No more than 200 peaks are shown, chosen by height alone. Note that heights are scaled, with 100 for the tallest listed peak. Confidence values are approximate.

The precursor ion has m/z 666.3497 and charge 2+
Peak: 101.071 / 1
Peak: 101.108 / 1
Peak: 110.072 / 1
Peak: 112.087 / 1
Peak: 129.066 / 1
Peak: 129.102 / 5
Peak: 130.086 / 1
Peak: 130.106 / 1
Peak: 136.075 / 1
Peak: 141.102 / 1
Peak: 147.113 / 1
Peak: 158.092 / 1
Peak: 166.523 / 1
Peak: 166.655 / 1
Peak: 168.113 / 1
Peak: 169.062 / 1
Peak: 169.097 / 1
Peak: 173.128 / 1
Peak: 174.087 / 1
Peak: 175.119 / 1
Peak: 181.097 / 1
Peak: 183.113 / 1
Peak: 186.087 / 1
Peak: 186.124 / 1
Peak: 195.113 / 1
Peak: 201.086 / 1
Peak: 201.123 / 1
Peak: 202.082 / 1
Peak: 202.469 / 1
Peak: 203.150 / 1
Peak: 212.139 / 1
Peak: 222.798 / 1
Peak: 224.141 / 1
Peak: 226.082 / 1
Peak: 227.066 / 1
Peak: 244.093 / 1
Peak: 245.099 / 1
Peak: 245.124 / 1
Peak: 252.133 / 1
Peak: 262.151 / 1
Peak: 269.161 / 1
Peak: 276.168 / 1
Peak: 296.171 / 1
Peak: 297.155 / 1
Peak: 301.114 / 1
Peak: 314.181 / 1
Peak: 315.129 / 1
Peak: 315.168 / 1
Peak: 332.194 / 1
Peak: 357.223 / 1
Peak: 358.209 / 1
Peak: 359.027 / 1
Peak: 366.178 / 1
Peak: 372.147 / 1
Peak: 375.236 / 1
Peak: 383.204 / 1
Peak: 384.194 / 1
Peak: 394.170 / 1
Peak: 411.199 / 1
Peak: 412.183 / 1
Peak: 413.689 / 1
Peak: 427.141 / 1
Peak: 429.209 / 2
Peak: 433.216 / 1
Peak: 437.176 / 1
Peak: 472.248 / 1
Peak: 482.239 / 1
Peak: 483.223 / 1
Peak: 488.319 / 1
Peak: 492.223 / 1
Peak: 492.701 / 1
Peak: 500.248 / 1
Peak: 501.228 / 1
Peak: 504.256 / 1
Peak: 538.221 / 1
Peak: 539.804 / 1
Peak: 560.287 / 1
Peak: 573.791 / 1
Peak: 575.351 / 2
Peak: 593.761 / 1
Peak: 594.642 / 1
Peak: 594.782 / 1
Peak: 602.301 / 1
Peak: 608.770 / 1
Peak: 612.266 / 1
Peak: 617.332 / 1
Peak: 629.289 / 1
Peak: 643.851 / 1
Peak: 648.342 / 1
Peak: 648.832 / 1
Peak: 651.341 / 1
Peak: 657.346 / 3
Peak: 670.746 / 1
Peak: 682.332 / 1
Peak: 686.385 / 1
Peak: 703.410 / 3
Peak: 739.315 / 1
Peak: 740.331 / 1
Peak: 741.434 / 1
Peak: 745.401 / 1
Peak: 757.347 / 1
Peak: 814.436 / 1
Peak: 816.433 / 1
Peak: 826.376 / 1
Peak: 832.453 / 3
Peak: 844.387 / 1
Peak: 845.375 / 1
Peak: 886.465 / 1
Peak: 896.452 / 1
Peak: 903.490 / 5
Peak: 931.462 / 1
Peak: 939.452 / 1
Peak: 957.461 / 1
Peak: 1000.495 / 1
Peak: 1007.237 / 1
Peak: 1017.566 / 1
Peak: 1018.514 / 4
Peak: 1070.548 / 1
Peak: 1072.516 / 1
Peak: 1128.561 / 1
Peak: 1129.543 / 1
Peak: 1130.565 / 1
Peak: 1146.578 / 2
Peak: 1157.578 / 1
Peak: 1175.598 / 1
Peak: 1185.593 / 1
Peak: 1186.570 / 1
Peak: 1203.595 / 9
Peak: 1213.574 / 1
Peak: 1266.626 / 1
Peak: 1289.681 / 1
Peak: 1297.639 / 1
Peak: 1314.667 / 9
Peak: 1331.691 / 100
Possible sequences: {"KGQDAEQSLLSR": 0.99}
Modified residues: none | Formula: C54H94N18O21 | Theoretical neutral mass: 1330.6841 Da | Bond coverage: 11 of 11 | Precursor neutral mass: 1330.685 Da | Order taken from the database: none
Assigned peaks: 1331.69 is precursor | 1203.60 is y11 | 903.49 is y8 | 1018.51 is y9 | 832.45 is y7 | 703.41 is y6 | 657.35 is precursor-H2O++ | 429.21 is b4 | 575.35 is y5 | 1146.58 is y10 | 175.12 is y1 | 262.15 is y2 | 1128.56 is y10-H2O | 375.24 is y3 | 314.18 is b3 | 186.12 is b2 | 629.29 is b6 | 297.16 is b3-NH3 | 957.46 is b9 | 488.32 is y4 | 1070.55 is b10 | 245.12 is y2-NH3 | 101.11 is a1 | 500.25 is b5 | 1157.58 is b11 | 412.18 is b4-NH3 | 296.17 is b3-H2O | 1186.57 is y11-NH3 | 301.11 is int GQD | 757.35 is b7 | 1129.54 is y10-NH3 | 411.20 is b4-H2O | 168.11 is b2-H2O | 939.45 is b9-H2O | 358.21 is y3-NH3 | 844.39 is b8 | 158.09 is y1-NH3 | 101.07 is Q immonium | 573.79 is y10++ | 686.39 is y6-NH3 | 169.10 is b2-NH3 | 1185.59 is y11-H2O | 483.22 is b5-NH3 | 315.13 is int QDA | 602.30 is y11++ | 612.27 is b6-NH3 | 482.24 is b5-H2O | 357.22 is y3-H2O | 886.47 is y8-NH3 | 112.09 is R-NH3 immonium | 472.25 is a5 | 814.44 is y7-H2O | 413.69 is b8-H2O++ | 826.38 is b8-H2O

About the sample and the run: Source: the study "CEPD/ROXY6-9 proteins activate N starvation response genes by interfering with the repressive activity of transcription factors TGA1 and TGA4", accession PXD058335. The specimen is from Arabidopsis thaliana. The enzyme used for digestion was trypsin. Spectra from Q Exactive HF. Peaks come from MaxQuant's processed lists, in which most multiply charged fragments are given as 1+.